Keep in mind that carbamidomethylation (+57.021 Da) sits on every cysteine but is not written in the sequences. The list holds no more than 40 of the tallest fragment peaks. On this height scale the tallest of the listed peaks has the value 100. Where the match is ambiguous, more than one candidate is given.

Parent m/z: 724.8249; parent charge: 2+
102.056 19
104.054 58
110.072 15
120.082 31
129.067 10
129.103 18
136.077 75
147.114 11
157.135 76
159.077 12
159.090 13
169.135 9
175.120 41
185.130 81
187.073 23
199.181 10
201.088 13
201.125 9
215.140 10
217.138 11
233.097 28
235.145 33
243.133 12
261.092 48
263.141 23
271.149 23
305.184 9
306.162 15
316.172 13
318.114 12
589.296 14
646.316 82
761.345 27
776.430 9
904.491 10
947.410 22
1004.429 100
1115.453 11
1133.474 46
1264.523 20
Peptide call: ALMEGGEN[+0.9840]GPWMR, probability 99%
Formula: C61H93N17O20S2; Matched intensity: 68%; From protein: Acyl-CoA dehydrogenase family member 10 (ACAD10, Q6JQN1); Organism: Homo sapiens; Observed mass: 1447.635 Da; Order not fixed by the main ion series: A1-L2, G6-E7, P10-W11
Annotation: {"imm E": 102.056, "imm M": 104.054, "a_2": 157.135, "EG-CO internal": 159.077, "imm W": 159.090, "y_1": 175.120, "b_2": 185.130, "EG internal": 187.073, "ME-CO internal": 233.097, "ME internal": 261.092, "y_2": 306.162, "b_3": 316.172, "MEG internal": 318.114, "y_4": 589.296, "y_5": 646.316, "y_6": 761.345, "y_8": 947.410, "y_9": 1004.429, "y_10": 1133.474, "y_11": 1264.523}

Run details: Organism: Homo sapiens. Sample details: method: Q Exactive, LC-MS/MS. Peptides were produced with trypsin as the protease. The method of fragmentation was HCD.